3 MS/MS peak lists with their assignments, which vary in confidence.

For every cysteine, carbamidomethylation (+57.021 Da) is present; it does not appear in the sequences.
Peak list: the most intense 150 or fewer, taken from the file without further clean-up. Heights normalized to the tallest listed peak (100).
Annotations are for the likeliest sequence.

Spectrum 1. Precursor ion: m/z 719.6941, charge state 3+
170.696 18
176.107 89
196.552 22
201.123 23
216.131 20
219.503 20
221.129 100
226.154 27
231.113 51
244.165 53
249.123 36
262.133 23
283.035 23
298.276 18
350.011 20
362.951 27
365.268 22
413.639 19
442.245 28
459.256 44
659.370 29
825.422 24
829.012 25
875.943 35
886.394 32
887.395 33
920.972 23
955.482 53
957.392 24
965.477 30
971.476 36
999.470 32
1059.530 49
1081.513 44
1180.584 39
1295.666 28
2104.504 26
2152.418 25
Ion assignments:
ion	m/z
y2 +PK	244.165
y4 +TN	459.256
y6 +TV	659.370
y10	1059.530
y15(2+)	825.422
y16(2+) +T	875.943
b2 +FT	249.123
b8	886.394
b9 +I	999.470
y2-H2O	226.154
b2-H2O	231.113
b10-NH3	1081.513
a2	221.129
a9	971.476
int(TV)	201.123
b8+i	887.395
Candidate: FTASTDIQIVGDDLTVTNPK plus a sodium ion in place of a proton (+21.982 Da), site not determined 40%

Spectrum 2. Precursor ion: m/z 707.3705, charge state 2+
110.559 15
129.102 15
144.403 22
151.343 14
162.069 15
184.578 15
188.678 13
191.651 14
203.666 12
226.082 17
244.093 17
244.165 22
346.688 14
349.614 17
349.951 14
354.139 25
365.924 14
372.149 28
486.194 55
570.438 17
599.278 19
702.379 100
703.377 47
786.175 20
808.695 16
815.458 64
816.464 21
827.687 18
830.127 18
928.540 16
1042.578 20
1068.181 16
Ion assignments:
ion	m/z
y8	702.379
y9 +I	815.458
y10 +I	928.540
y11 +N	1042.578
b3 +(+27.99)-GAS	244.093
b4 +Q	372.149
b5 +N	486.194
b6 +I	599.278
y1-H2O	129.102
b3-H2O	226.082
b4-H2O	354.139
y8+i	703.377
y9+i	816.464
Candidate: (+27.99)-GASQNIIPASTGAAK 40%

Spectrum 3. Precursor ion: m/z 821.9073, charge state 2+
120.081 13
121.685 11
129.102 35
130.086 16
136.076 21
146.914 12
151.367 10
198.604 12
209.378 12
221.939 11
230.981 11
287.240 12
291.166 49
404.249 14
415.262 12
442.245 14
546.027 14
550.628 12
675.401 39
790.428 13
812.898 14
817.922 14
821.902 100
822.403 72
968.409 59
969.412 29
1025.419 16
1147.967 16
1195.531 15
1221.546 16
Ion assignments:
ion	m/z
y3 +GSK	291.166
y4 +L	404.249
y7 +GLT	675.401
y8 +N(+0.98)	790.428
b8	968.409
y1-H2O	129.102
y1-NH3	130.086
b11-H2O	1221.546
p-H2O(2+)	812.898
p(2+)	821.902
imm(F)	120.081
p(2+)+i	822.403
b8+i	969.412
Candidate: DREGFFTN(+0.98)GLTLGSK 90%
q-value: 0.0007

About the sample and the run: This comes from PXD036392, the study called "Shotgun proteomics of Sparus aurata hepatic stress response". The sample originates from Sparus aurata. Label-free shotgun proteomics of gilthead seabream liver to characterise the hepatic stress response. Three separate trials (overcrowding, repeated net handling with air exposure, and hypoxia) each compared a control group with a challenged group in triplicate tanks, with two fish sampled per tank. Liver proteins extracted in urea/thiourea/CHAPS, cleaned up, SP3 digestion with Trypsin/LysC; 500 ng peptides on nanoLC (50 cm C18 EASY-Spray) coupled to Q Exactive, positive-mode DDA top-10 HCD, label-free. Proteins were cut into peptides with trypsin. Data were collected on Q Exactive.